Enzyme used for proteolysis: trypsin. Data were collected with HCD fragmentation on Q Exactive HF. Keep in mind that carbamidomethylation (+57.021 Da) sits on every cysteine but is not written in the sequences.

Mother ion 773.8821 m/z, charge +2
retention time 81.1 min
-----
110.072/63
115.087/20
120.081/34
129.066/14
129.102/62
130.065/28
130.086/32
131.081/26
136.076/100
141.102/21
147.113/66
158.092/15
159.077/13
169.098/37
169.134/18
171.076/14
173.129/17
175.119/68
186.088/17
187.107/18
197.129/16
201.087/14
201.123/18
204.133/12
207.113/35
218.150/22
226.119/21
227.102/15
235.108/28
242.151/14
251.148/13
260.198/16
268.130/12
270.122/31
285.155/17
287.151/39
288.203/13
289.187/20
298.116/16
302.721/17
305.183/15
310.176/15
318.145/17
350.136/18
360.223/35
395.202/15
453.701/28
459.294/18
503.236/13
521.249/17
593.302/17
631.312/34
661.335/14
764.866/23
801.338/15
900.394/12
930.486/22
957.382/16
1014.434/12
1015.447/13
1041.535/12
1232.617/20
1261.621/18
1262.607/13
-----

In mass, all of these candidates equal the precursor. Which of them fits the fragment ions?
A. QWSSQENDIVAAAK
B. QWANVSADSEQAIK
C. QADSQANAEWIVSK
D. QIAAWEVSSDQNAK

Answer: A

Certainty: 99%
Annotation: {"147.113": "y1", "129.102": "y1-H2O", "287.151": "a2", "360.223": "y4", "130.086": "y1-NH3", "764.866": "prec-H2O++", "930.486": "y9", "218.150": "y2", "1232.617": "y12", "289.187": "y3", "201.123": "y2-NH3", "459.294": "y5", "298.116": "b2-NH3", "957.382": "b8-H2O", "242.151": "internal VAA", "1041.535": "y10-NH3"}